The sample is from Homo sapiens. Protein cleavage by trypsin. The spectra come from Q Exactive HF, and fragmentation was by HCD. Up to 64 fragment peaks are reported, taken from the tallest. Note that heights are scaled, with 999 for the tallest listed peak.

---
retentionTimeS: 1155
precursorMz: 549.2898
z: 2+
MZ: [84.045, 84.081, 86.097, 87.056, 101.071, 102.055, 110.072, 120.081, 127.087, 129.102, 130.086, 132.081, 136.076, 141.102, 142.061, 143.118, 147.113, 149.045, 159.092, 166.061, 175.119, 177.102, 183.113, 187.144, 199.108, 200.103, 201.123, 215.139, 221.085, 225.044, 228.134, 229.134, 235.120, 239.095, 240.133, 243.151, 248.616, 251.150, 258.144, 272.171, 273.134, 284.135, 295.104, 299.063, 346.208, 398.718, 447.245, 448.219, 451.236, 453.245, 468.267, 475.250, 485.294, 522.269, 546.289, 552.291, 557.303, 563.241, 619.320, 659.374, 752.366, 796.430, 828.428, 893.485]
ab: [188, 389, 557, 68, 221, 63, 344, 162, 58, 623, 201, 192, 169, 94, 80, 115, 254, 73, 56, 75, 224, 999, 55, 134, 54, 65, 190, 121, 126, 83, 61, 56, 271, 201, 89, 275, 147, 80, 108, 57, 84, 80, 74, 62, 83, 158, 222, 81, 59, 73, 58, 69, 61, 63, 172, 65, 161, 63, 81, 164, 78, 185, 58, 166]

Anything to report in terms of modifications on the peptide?
Yes, list carbamidomethylation on the N-terminus.

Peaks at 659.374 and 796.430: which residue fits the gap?
The interval measures 137.056 and matches histidine (H), residue mass 137.059.

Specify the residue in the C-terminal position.
Lysine [K].

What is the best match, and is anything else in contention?
[Carbamidomethyl]-FPHLAEAQK - 0.85

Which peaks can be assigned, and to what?
84.045 (immonium E-H2O), 84.081 (immonium K-NH3), 86.097 (immonium L/I), 101.071 (immonium Q), 102.055 (immonium E), 110.072 (immonium H), 120.081 (immonium F), 129.102 (y1-H2O), 130.086 (y1-NH3), 147.113 (y1), 177.102 (a1), 200.103 (int AQ), 235.120 (int PH), 251.150 (int HL), 258.144 (y2-NH3), 284.135 (b2-H2O), 346.208 (y3), 398.718 (y7(2+)), 447.245 (y8(2+)), 475.250 (y4), 546.289 (y5), 552.291 (b4), 619.320 (int PHLAEA), 659.374 (y6), 752.366 (b6), 796.430 (y7), 893.485 (y8)

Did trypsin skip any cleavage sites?
Zero.

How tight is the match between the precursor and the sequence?
Referenced to the computed m/z of 549.2905, the error is -1.4 ppm.

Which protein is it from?
Large ribosomal subunit protein uL29m (MRPL47, Q9HD33), residues 238 to 246.

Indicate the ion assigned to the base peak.
m/z 177.102: a1, the first residue (F), charge 1+, minus CO.